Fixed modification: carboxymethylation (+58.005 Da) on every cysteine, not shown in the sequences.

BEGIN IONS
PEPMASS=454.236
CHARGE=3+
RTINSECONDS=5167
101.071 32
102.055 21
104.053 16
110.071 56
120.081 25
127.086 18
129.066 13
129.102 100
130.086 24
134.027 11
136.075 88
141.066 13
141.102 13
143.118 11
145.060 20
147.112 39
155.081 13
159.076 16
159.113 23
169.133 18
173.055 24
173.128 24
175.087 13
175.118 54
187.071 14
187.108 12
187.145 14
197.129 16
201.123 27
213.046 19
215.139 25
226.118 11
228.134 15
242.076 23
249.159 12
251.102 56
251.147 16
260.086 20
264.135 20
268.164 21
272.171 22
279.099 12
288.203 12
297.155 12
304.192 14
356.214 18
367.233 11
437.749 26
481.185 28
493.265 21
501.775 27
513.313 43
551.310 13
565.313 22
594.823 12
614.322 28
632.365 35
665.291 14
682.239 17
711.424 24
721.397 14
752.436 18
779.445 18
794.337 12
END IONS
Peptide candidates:
#1 DGSVQYPVSRPR (0.99)
Modified residues: none
Elemental formula: C58H93N19O19
Theoretical neutral mass: 1359.6895 Da
Share of listed intensity explained: 29%
From protein: Hyaluronan and proteoglycan link protein 4 (HAPLN4, A0A8I3VZB5)
Explained peaks:
- 101.071: immonium Q
- 136.075: immonium Y
- 145.060: a2
- 173.055: b2
- 175.118: y1
- 242.076: b3-18
- 260.086: b3
- 272.171: y2
- 356.214: y6(2+)
- 437.749: y7(2+)
- 493.265: y8-17(2+)
- 501.775: y8(2+)
- 551.310: y9(2+)
- 594.823: y10(2+)
- 711.424: y6

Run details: Species listed for the study: Callithrix jacchus and Mus musculus. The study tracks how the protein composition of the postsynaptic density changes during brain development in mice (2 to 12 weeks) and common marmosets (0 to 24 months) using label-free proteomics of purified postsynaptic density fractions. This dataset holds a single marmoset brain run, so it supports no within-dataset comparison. Sample details: health: normal; time: adult; extract: postsynaptic density fraction. Digestion of the proteins employed trypsin. Fragmentation: HCD; instrument: Q Exactive HF-X.